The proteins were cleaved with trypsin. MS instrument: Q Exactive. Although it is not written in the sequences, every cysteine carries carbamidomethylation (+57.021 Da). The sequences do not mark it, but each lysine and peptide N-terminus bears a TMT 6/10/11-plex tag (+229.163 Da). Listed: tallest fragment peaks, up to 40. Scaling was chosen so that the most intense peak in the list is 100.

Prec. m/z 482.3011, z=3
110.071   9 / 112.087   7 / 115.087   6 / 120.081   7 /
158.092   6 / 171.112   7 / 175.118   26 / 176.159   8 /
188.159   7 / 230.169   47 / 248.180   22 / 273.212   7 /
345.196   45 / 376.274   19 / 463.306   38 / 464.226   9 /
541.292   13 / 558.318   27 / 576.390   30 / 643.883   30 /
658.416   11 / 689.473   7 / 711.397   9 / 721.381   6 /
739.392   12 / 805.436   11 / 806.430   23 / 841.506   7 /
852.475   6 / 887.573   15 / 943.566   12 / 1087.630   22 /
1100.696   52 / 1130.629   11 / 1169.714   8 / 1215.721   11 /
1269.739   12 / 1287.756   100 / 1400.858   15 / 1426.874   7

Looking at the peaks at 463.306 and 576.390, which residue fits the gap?
Subtraction gives 113.084, which matches the residue mass of leucine or isoleucine (L/I) (113.084).

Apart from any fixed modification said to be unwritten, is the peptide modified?
Yes (deamidation on N1).

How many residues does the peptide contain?
Length: 9 residues.

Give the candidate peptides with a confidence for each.
N[+0.9840]GRPTILSK, very high

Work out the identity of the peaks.
y8	1100.70
cleaved tag	230.17
b1	345.20
y2	463.31
y3	576.39
b3	558.32
y1	376.27
y6	887.57
b3-NH3	541.29
b5-NH3	739.39
y4	689.47
immonium R-NH3	112.09
b6-NH3	852.48

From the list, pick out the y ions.
y1, y2, y3, y4, y6 and y8.

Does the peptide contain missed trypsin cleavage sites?
None.